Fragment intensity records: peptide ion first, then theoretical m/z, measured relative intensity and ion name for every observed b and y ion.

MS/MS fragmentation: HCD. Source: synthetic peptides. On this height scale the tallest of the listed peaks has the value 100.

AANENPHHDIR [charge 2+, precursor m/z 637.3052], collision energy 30
* 143.081,3 "b2"
* 175.119,23 "y1"
* 288.203,100 "y2"
* 386.167,4 "b4"
* 444.725,6 "y7^2"
* 500.210,5 "b5"
* 540.289,21 "y4"
* 566.268,17 "y9^2"
* 601.787,5 "y10^2"
* 734.322,5 "b7"
* 774.401,55 "y6"
* 888.443,17 "y7"
* 986.407,47 "b9"

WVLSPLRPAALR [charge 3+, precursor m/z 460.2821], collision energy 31
* 175.119,11 "y1"
* 264.169,1 "y5^2"
* 286.155,7 "b2"
* 288.203,1 "y2"
* 342.219,1 "y6^2"
* 399.239,1 "b3"
* 447.288,10 "y8^2"
* 490.804,25 "y9^2"
* 527.330,6 "y5"
* 547.346,100 "y10^2"
* 596.880,47 "y11^2"

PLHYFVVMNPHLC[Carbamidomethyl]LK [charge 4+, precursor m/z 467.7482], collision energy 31
* 147.113,31 "y1"
* 211.144,11 "b2"
* 260.197,11 "y2"
* 329.671,27 "b5^2"
* 335.689,20 "y5^2"
* 348.203,68 "b3"
* 379.205,77 "b6^2"
* 384.215,45 "y6^2"
* 420.228,18 "y3"
* 441.237,30 "y7^2"
* 506.757,38 "y8^2"
* 511.266,51 "b4"
* 533.312,39 "y4"
* 553.283,14 "y13^3"
* 556.291,49 "y9^2"
* 605.825,22 "y10^2"
* 658.335,58 "b5"
* 670.370,30 "y5"
* 679.360,5 "y11^2"
* 757.403,34 "b6"
* 767.423,100 "y6"
* 856.472,9 "b7"
* 881.466,36 "y7"
* 1012.507,31 "y8"

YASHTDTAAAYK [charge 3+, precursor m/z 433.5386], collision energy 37
* 147.113,100 "y1"
* 235.108,8 "b2"
* 310.176,75 "y2"
* 381.213,44 "y3"
* 452.250,38 "y4"
* 489.238,11 "y9^2"
* 523.287,17 "y5"
* 532.754,4 "y10^2"
* 568.273,4 "y11^2"
* 624.335,18 "y6"
* 675.273,8 "b6"
* 739.362,13 "y7"
* 776.321,3 "b7"
* 840.410,31 "y8"
* 847.358,7 "b8"

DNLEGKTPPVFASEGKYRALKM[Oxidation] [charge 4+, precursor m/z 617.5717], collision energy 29
* 166.053,7 "y1"
* 230.077,61 "b2"
* 294.148,5 "y2"
* 343.161,14 "b3"
* 399.221,2 "y6^2"
* 400.213,1 "y10^3"
* 423.892,5 "y11^3"
* 428.214,17 "b8^2"
* 472.204,7 "b4"
* 472.915,21 "y12^3"
* 476.740,12 "b9^2"
* 491.779,11 "y8^2"
* 526.275,4 "b10^2"
* 538.289,7 "y14^3"
* 556.300,7 "y9^2"
* 570.640,46 "y15^3"
* 599.809,42 "b11^2"
* 599.816,42 "y10^2"
* 604.322,9 "y16^3"
* 635.327,48 "b12^2"
* 635.335,48 "y11^2"
* 647.021,4 "y17^3"
* 657.320,4 "b6"
* 666.028,11 "y18^3"
* 708.869,100 "y12^2"
* 709.042,27 "y19^3"
* 746.737,31 "y20^3"
* 768.078,2 "b21^3"
* 797.434,4 "y6"
* 806.929,41 "y14^2"
* 855.456,34 "y15^2"
* 905.980,12 "y16^2"
* 982.550,4 "y8"
* 1051.542,8 "b10"
* 1198.610,2 "b11"
* 1198.625,2 "y10"

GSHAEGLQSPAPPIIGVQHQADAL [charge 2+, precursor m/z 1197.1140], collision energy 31
* 282.120,39 "b3"
* 353.157,35 "b4"
* 482.199,42 "b5"
* 517.262,4 "y5"
* 539.221,25 "b6"
* 652.305,63 "b7"
* 654.321,26 "y6"
* 756.894,2 "b16^2"
* 780.363,48 "b8"
* 782.379,9 "y7"
* 867.396,59 "b9"
* 881.448,7 "y8"
* 938.469,33 "y9"
* 938.987,4 "b19^2"
* 964.448,6 "b10"
* 1003.016,10 "b20^2"
* 1035.485,58 "b11"
* 1038.535,6 "b21^2"
* 1051.553,19 "y10"
* 1096.048,18 "b22^2"
* 1125.087,7 "y22^2"
* 1131.567,11 "b23^2"
* 1132.538,3 "b12"
* 1164.637,5 "y11"
* 1261.690,10 "y12"
* 1342.675,11 "b14"
* 1358.743,100 "y13"
* 1429.780,8 "y14"
* 1455.759,14 "b15"
* 1512.781,5 "b16"
* 1526.833,36 "y15"
* 1611.849,8 "b17"
* 1613.865,22 "y16"
* 1739.907,6 "b18"
* 1741.923,3 "y17"
* 1912.029,8 "y19"

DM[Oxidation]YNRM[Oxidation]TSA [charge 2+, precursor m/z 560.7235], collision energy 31
* 177.087,44 "y2"
* 263.070,88 "b2"
* 348.642,15 "b5^2"
* 422.160,14 "b6^2"
* 426.133,5 "b3"
* 472.684,6 "b7^2"
* 581.271,23 "y5"
* 695.314,37 "y6"
* 696.277,20 "b5"
* 843.312,9 "b6"
* 858.377,100 "y7"
* 944.360,16 "b7"

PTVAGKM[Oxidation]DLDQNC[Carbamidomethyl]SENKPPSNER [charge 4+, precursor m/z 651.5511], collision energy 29
* 175.119,5 "y1"
* 199.108,34 "b2"
* 298.176,11 "b3"
* 350.175,58 "y6^2"
* 369.213,9 "b4"
* 408.700,7 "b8^2"
* 414.222,7 "y7^2"
* 465.242,5 "b9^2"
* 471.244,7 "y8^2"
* 477.881,4 "y12^3"
* 522.755,13 "b10^2"
* 554.330,3 "b6"
* 579.281,10 "y10^2"
* 586.784,4 "b11^2"
* 602.289,19 "y5"
* 643.806,15 "b12^2"
* 659.296,15 "y11^2"
* 667.972,5 "b18^3"
* 699.342,100 "y6"
* 716.318,21 "y12^2"
* 723.821,4 "b13^2"
* 745.664,33 "y19^3"
* 769.343,53 "y20^3"
* 780.347,22 "y13^2"
* 802.366,77 "y21^3"
* 816.392,5 "b8"
* 827.437,6 "y7"
* 831.859,4 "b15^2"
* 836.048,48 "y22^3"
* 837.860,30 "y14^2"
* 888.880,7 "b16^2"
* 894.402,8 "y15^2"
* 929.476,6 "b9"
* 951.916,9 "y16^2"
* 952.927,9 "b17^2"
* 1025.434,6 "y17^2"
* 1172.562,3 "b11"

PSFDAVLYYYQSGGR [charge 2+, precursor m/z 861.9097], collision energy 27
* 175.119,2 "y1"
* 185.092,13 "b2"
* 232.140,1 "y2"
* 289.162,4 "y3"
* 332.160,6 "b3"
* 376.194,9 "y4"
* 447.187,33 "b4"
* 504.252,9 "y5"
* 518.225,38 "b5"
* 617.293,39 "b6"
* 667.316,25 "y6"
* 730.377,22 "b7"
* 769.867,1 "y13^2"
* 830.379,50 "y7"
* 893.440,9 "b8"
* 993.442,87 "y8"
* 1056.504,4 "b9"
* 1106.526,100 "y9"
* 1205.595,37 "y10"
* 1219.567,2 "b10"
* 1276.632,19 "y11"
* 1347.626,2 "b11"
* 1391.659,14 "y12"
* 1434.658,1 "b12"
* 1538.727,12 "y13"
* 1625.759,6 "y14"

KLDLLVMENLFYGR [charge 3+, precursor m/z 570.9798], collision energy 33
* 175.119,9 "y1"
* 232.140,13 "y2"
* 242.186,1 "b2"
* 271.640,2 "y4^2"
* 328.182,1 "y5^2"
* 357.213,4 "b3"
* 395.204,54 "y3"
* 470.297,8 "b4"
* 542.272,100 "y4"
* 583.381,30 "b5"
* 585.334,1 "b10^2"
* 655.356,23 "y5"
* 682.450,49 "b6"
* 769.399,32 "y6"
* 813.490,17 "b7"
* 898.442,18 "y7"
* 942.533,13 "b8"
* 1029.482,8 "y8"
* 1056.576,18 "b9"
* 1128.551,1 "y9"
* 1169.660,3 "b10"

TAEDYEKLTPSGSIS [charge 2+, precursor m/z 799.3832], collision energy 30
* 106.050,2 "y1"
* 173.092,83 "b2"
* 219.134,35 "y2"
* 302.135,23 "b3"
* 306.166,2 "y3"
* 363.187,3 "y4"
* 417.162,27 "b4"
* 450.219,3 "y5"
* 526.251,3 "b9^2"
* 547.272,100 "y6"
* 574.777,2 "b10^2"
* 580.225,13 "b5"
* 618.293,2 "b11^2"
* 646.804,3 "b12^2"
* 648.320,17 "y7"
* 690.320,9 "b13^2"
* 709.268,14 "b6"
* 746.862,2 "b14^2"
* 761.404,2 "y8"
* 837.362,6 "b7"
* 889.499,10 "y9"
* 950.447,26 "b8"
* 1018.542,9 "y10"
* 1051.494,61 "b9"
* 1148.547,1 "b10"
* 1181.605,7 "y11"
* 1235.579,3 "b11"
* 1292.600,4 "b12"
* 1296.632,8 "y12"
* 1379.633,18 "b13"
* 1425.674,6 "y13"